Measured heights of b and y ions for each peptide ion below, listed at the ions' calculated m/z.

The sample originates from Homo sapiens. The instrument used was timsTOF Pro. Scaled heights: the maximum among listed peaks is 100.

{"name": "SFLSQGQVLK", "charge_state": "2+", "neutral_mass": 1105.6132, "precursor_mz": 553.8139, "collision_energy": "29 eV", "peaks": [[235.108, 27, "b2"], [348.192, 22, "b3"], [359.265, 17, "y3"], [487.324, 38, "y4"], [544.345, 73, "y5"], [563.282, 15, "b5"], [672.404, 32, "y6"], [748.362, 12, "b7"], [759.436, 100, "y7"], [872.520, 60, "y8"], [960.515, 9, "b9"], [1019.588, 20, "y9"]]}

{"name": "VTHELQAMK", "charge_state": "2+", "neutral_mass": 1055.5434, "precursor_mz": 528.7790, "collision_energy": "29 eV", "peaks": [[278.153, 25, "y2"], [338.182, 50, "b3"], [349.190, 76, "y3"], [467.225, 39, "b4"], [590.333, 41, "y5"], [708.367, 100, "b6"], [719.376, 22, "y6"], [779.405, 44, "b7"], [856.435, 40, "y7"], [957.482, 21, "y8"]]}

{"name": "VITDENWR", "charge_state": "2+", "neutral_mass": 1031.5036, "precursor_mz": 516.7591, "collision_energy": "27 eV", "peaks": [[475.241, 32, "y3"], [558.277, 21, "b5"], [604.284, 100, "y4"], [719.311, 28, "y5"], [820.358, 98, "y6"], [933.442, 64, "y7"]]}